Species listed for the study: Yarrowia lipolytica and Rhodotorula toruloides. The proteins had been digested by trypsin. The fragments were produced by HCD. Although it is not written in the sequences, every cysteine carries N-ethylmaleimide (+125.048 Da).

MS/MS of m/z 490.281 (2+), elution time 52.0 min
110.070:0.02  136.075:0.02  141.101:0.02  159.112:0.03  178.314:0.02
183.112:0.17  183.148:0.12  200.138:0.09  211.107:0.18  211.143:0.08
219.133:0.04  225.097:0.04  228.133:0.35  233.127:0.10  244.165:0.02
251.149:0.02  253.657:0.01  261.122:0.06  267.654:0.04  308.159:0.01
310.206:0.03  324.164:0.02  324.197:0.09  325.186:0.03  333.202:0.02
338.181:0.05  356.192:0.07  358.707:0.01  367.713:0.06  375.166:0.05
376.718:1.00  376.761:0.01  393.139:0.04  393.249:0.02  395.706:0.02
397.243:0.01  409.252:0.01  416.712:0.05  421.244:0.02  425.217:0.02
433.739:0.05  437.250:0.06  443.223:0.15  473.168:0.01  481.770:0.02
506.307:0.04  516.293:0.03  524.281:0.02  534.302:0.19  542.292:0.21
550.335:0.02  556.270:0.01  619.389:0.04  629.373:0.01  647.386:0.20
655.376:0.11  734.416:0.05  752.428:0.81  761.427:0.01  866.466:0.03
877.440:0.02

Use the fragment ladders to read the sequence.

For precursor m/z 490.281 and charge 2+: neutral mass 978.547 Da.

y ions read from the C-terminal end; the starting point is water plus a proton (19.018):
y2 219.133: +200.115 = a mass that would fit L/I + S, or T + V
y3 356.192: +137.059 = H
y4 443.223: +87.031 = S
y5 542.292: +99.069 = V
y6 655.376: +113.084 = L/I
y7 752.428: +97.052 = P
y8 866.466: +114.038 = N
The last y ion falls 113.09 short of MH+, which corresponds to L/I

b ladder (N-terminus first), start = proton (1.007):
b2 228.133: +227.126 = a mass that would fit A + R, or L/I + N, or Q + V
b3 325.186: +97.053 = P
b 761.427: +436.241 = unidentified residues
Difference between MH+ less water and the last b ion: 200.12 = a mass that would fit L/I + S, or T + V

Result: LNPLVSH[200.115], incomplete where a mass is shown. L is written for L/I.

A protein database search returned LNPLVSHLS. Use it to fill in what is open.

200.115: LS, 200.116 by calculation
Total: 978.550 Da calculated, 978.547 Da from the precursor.

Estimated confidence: confident
Fragment assignments: y7++ = 376.718 | y7 = 752.428 | b2 = 228.133 | y5 = 542.292 | int(PLVSHL) = 647.386 | int(PLVSH) = 534.302 | b2-NH3 = 211.107 | y4 = 443.223 | int(PL-CO) = 183.148 | y6 = 655.376 | a2 = 200.138 | int(PL) = 211.143 | y3 = 356.192 | int(LVSH) = 437.250 | y7-H2O++ = 367.713 | y3-H2O = 338.181 | y7-H2O = 734.416 | y8++ = 433.739 | int(SH) = 225.097 | y2 = 219.133 | b3 = 325.186 | y8 = 866.466 | b4-NH3 = 421.244 | int(HL) = 251.149 | Imm-H = 110.070 | int(VSH) = 324.164 | y4-H2O = 425.217 | y5-H2O = 524.281 | parent-NH3++ = 481.770 | int(PLVS) = 397.243 | b7 = 761.427 | b3-NH3 = 308.159